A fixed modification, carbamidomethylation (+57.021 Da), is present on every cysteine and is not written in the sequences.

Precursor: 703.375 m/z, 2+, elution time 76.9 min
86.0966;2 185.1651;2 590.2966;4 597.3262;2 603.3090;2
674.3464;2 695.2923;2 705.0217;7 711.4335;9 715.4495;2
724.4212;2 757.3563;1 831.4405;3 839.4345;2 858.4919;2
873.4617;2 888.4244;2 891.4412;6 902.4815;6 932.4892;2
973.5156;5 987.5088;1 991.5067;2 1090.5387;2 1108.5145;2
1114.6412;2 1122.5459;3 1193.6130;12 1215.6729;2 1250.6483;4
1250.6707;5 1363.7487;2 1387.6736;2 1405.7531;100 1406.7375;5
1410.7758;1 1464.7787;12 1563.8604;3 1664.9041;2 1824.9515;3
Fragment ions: 590.2966 is y5, 831.4405 is y7, 902.4815 is y8, 973.5156 is y9, 1193.6130 is y11, 873.4617 is b9, 185.1651 is a2, 1405.7531 is precursor, 86.0966 is immonium L/I
Top candidate: VLGYAAQIGTWAR
Confidence in the match: 0.90
Mods: none | Molecular formula: C65H100N18O17 | Calculated monoisotopic mass: 1404.7514 Da | Matched intensity: 59% | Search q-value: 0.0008 | Protein: NAD-capped RNA hydrolase NudC (nudC, Q3KC83) | Position in protein: 95-107 | Organism: Pseudomonas fluorescens | Observed mass: 1404.735 Da

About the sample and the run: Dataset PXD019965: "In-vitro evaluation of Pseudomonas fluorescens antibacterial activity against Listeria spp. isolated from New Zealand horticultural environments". The material is from Pseudomonas fluorescens. Conditions of this sample: material: cells; medium: BHI broth; time: 24 h growth; extract: whole-cell lysate, tryptic digest. Protease for the digest: trypsin. The measurements were made on TripleTOF 6600.